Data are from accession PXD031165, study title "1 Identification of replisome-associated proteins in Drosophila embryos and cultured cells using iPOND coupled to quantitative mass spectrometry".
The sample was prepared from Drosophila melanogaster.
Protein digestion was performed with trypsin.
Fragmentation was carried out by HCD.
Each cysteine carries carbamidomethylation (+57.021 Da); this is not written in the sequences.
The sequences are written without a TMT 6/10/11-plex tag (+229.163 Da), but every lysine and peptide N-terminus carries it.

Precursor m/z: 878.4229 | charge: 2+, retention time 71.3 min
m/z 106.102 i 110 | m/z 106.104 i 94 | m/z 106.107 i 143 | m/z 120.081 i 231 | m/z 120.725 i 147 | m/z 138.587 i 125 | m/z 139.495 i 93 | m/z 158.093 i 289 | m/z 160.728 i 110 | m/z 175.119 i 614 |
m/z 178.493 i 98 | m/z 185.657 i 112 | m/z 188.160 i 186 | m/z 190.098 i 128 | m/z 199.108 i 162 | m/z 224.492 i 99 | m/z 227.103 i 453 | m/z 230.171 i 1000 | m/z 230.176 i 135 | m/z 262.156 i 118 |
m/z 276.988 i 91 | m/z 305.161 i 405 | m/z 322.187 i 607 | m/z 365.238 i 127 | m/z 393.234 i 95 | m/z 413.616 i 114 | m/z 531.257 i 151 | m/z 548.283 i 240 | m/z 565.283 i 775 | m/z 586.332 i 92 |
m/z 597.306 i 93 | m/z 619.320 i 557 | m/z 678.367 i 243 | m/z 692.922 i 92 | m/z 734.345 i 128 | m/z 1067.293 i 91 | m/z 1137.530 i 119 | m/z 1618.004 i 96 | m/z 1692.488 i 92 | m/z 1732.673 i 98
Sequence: YGDITQDDAPEFR 0.99
Modified residues: only the fixed ones | Formula: C74[13C]4H115N18[15N]O27 | Calculated monoisotopic mass: 1754.8314 Da | Mass error: -0.1 ppm | Share of listed intensity explained: 71% | Cleavages seen: 8 of 12 | Protein match: Staphylococcal nuclease domain-containing protein 1 (Tudor-SN, Q9W0S7) | Position in protein: 914-926 | Organism: Drosophila melanogaster | Stretches of unproven order: G2-D3, T5-D7, P10-E11
Labelled peaks: immonium F 120.081, y1-17 158.093, y1 175.119, internal PE-28 199.108, internal PE 227.103, whole tag 230.171, y2-17 305.161, y2 322.187, a1 365.238, b1 393.234, y4-17 531.257, y4 548.283, b3 565.283, y5 619.320, b4 678.367, y6 734.345, b8 1137.530